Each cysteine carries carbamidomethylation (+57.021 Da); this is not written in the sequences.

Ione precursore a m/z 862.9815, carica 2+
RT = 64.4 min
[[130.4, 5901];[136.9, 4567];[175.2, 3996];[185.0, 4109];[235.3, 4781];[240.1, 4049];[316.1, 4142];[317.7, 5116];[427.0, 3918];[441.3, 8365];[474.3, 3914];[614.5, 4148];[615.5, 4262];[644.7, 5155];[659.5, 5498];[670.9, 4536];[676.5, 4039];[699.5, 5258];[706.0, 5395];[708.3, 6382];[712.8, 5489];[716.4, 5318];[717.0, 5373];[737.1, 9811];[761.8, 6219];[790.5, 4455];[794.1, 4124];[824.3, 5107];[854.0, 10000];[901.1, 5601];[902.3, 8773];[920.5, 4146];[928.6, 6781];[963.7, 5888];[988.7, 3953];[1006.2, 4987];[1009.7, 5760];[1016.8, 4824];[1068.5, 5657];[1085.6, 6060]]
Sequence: LAERDIVPDEIVSIR
Confidence in the match: 0.90
PTMs: none
Formula: C75H129N21O25
Calculated mass: 1723.9468 Da
Error: +0.9 ppm
Intensity explained: 17%
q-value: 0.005
Organism: Methylorubrum extorquens
Peak identities: 175.2 = y1, 474.3 = y4, 716.4 = y6, 854.0 = precursor-18(2+), 928.6 = y8, 1009.7 = b9

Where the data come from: Species of origin: Methylorubrum extorquens PA1. The digesting enzyme was trypsin. The spectra come from Orbitrap Fusion, and fragmentation was by HCD. Fragment tolerance: 0.5 m/z.